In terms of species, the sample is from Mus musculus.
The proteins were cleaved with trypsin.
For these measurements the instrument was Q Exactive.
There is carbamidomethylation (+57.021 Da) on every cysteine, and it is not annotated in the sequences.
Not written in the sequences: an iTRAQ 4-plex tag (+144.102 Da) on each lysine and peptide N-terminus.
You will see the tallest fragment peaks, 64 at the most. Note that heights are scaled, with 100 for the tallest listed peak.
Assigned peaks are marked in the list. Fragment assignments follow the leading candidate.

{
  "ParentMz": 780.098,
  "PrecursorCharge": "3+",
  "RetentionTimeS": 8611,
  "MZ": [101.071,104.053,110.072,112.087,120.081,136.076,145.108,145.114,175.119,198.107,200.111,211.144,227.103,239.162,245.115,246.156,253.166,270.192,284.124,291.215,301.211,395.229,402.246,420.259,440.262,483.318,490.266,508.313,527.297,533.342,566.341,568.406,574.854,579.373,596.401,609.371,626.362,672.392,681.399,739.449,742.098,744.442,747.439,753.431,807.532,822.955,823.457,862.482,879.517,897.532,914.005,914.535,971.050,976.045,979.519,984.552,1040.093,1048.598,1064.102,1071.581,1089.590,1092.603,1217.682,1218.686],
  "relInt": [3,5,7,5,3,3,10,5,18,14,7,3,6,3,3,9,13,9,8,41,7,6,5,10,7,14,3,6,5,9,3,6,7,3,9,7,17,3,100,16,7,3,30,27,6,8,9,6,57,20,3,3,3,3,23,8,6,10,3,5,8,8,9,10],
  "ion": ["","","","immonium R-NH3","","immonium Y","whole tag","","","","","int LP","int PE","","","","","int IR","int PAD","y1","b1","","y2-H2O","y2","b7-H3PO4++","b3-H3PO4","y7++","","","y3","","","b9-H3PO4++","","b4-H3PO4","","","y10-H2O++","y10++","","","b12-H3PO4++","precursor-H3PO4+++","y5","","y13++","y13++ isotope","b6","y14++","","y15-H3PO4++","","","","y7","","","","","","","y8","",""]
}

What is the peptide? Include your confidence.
{"RLS[Phospho]LPADIRLPEGYLEK": "99%"}

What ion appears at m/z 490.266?
The annotation at m/z 490.266 is y7++, which stands for the last 7 residues (PEGYLEK), charge 2+.

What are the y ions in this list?
y1, y2, y3, y5, y7, y8, y10, y13 and y14.